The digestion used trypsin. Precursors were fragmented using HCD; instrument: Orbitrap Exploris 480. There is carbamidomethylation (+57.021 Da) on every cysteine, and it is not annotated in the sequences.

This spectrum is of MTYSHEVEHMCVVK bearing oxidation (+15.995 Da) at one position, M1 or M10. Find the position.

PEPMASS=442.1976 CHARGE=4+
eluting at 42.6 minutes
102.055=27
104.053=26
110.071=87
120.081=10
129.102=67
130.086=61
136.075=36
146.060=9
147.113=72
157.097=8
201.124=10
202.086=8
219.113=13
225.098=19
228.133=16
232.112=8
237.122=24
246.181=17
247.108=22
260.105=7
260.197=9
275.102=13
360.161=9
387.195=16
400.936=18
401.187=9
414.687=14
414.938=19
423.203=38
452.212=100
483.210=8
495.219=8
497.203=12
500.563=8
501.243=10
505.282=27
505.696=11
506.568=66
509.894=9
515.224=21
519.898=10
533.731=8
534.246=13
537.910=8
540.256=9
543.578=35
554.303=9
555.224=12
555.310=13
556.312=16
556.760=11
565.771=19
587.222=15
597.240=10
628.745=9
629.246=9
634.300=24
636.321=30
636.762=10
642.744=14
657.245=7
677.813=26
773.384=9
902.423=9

The signal assigned to y10^3+ at 423.203, y11^3+ at 452.212 and y12^3+ at 506.568 is compatible with M1 and not with M10. Site assignment: M1 (M(ox)TYSHEVEHMCVVK).

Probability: 99%
Peaks accounted for: 147.113 y1, 246.181 y2, 505.282 y4, 636.321 y5, 773.384 y6, 387.195 y6^2+, 902.423 y7, 501.243 y8^2+, 565.771 y9^2+, 634.300 y10^2+, 423.203 y10^3+, 677.813 y11^2+, 452.212 y11^3+, 506.568 y12^3+, 540.256 y13^3+, 497.203 b8^2+, 129.102 y1-H2O, 130.086 y1-NH3, 556.760 y9-H2O^2+, 225.098 int. SH, 232.112 int. CV-CO, 260.105 int. CV, 495.219 int. HEVE, 102.055 imm. E, 104.053 imm. M, 110.071 imm. H, 136.075 imm. Y